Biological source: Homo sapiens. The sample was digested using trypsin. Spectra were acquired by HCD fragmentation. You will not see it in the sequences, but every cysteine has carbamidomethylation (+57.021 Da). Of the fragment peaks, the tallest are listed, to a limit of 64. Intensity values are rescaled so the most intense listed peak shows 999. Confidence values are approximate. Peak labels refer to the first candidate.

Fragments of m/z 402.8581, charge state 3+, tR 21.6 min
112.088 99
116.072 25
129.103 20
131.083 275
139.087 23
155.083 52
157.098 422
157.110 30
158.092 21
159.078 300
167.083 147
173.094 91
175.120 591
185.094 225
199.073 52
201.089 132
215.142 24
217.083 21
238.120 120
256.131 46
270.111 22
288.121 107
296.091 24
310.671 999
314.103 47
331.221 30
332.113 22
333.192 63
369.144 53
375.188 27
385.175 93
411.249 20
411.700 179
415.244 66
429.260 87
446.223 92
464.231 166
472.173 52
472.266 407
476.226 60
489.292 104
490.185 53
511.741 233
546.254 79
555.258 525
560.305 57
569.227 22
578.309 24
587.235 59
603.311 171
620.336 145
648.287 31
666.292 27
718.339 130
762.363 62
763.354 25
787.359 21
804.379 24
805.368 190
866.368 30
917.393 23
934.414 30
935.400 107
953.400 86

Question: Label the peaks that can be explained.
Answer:
  175.120 y1
  331.221 y2
  489.292 y4
  620.336 y5
  310.671 y5 2+
  411.700 y7 2+
  476.226 y8 2+
  511.741 y9 2+
  555.258 y10 2+
  185.094 b2
  256.131 b3
  385.175 b4
  587.235 b6
  157.110 y1-H2O
  158.092 y1-NH3
  415.244 y3-NH3
  472.266 y4-NH3
  603.311 y5-NH3
  718.339 y6-NH3
  804.379 y7-H2O
  805.368 y7-NH3
  934.414 y8-NH3
  546.254 y10-H2O 2+
  167.083 b2-H2O
  238.120 b3-H2O
  569.227 b6-H2O
  157.098 a2
  131.083 int SA-CO
  159.078 int SA
  173.094 int AE-CO
  199.073 int ES-H2O
  201.089 int AE
  217.083 int ES
  270.111 int SAE-H2O
  288.121 int SAE
  314.103 int ESD-H2O
  332.113 int ESD
  446.223 int MGTR
  112.088 imm(R-NH3)

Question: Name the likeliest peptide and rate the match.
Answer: PSAESDMGTRR
Match confidence: 99%

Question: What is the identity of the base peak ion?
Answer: The peak at m/z 310.671 is assigned to y5 2+, which represents the last 5 residues (MGTRR), charge 2+.

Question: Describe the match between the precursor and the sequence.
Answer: Error in ppm: +5.4 (calculated m/z 402.8559).

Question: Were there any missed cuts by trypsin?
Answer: Cleavage was missed after R10, for a total of 1.